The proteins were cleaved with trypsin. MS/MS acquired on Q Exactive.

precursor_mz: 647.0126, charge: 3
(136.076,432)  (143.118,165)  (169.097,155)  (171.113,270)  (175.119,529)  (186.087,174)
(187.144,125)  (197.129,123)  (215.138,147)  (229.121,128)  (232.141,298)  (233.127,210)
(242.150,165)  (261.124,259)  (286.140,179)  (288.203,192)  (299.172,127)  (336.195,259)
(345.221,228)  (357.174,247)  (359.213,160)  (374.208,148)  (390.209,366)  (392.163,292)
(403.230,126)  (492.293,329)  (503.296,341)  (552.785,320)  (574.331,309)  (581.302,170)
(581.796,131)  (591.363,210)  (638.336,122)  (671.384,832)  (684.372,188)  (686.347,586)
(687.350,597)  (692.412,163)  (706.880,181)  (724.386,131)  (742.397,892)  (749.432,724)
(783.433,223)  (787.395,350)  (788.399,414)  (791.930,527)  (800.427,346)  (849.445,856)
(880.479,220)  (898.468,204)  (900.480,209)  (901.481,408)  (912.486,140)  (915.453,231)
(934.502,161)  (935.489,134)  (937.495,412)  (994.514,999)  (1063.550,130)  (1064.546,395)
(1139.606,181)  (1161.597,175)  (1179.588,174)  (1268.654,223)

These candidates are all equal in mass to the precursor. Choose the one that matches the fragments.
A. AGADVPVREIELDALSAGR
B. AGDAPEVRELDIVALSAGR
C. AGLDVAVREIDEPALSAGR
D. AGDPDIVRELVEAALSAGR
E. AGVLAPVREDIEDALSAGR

C: AGLDVAVREIDEPALSAGR.

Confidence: secure, 99%
Fragment matches: y(14)^2+ at 742.397, y(16)^2+ at 849.445, y(7) at 671.384, y(1) at 175.119, y(15)^2+ at 791.930, y(4) at 390.209, y(8) at 800.427, y(5) at 503.296, y(6) at 574.331, y(2) at 232.141, y(7)^2+ at 336.195, b(4) at 357.174, y(9) at 915.453, b(12) at 1268.654, b(11) at 1139.606, y(13)^2+ at 706.880, internal-GLD at 286.140, b(3) at 242.150, y(18)^2+ at 934.502
Further peaks fit a co-eluting peptide: MPYLTPADIDR, charge 2, m/z 646.32; its peaks: b(3) at 392.163, y(3) at 403.230, y(6) at 686.347, y(7) at 787.395, y(8) at 900.480